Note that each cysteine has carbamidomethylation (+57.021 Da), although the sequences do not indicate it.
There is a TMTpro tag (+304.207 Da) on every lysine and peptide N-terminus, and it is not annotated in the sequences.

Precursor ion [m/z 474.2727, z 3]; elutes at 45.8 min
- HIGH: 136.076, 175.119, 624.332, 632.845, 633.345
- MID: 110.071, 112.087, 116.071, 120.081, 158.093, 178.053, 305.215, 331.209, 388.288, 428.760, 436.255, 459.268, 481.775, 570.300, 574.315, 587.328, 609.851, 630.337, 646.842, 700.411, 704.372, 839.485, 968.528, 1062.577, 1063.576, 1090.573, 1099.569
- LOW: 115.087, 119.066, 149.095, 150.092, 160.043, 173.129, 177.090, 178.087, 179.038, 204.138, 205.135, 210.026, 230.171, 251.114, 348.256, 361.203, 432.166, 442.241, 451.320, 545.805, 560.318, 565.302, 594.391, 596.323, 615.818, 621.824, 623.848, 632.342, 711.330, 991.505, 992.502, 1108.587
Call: MERLQQGVR
Posterior probability: 99%
Could also be: nothing close
PTMs: only the fixed ones
Molecular formula: C53[13C]7H106N18[15N]2O17S
Backbone bonds with an ion: 8 of 8
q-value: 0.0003
Protein's organism: Mus musculus
Residues the ladder does not order: none
Annotated peaks: 175.119 (y1), 331.209 (y3), 459.268 (y4), 587.328 (y5), 700.411 (y6), 428.760 (y7^2), 436.255 (b1), 565.302 (b2), 361.203 (b3^2), 481.775 (b5^2), 545.805 (b6^2), 574.315 (b7^2), 623.848 (b8^2), 158.093 (y1-NH3), 442.241 (y4-NH3), 570.300 (y5-NH3), 839.485 (y7-NH3), 968.528 (y8-NH3), 704.372 (b3-NH3), 112.087 (imm. R-NH3), 305.215 (tag ion)

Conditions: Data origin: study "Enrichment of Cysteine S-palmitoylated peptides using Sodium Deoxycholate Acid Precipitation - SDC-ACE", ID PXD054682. The study's record names Acyrthosiphon pisum and Mus musculus. Conditions of this sample: material: tissue membrane protein fraction (pooled TMT mix of six tissues); tmt channels: kidney, heart, brain, liver, brown adipose tissue, white adipose tissue (2 replicates each), tissue mixture; extract: SDC-ACE enriched de-palmitoylated peptides; method: TMTpro labelling, high pH RP fractionation, Orbitrap Exploris 480, HCD; fraction: high pH fraction 05. Proteolysis was carried out with trypsin. Fragmentation = HCD.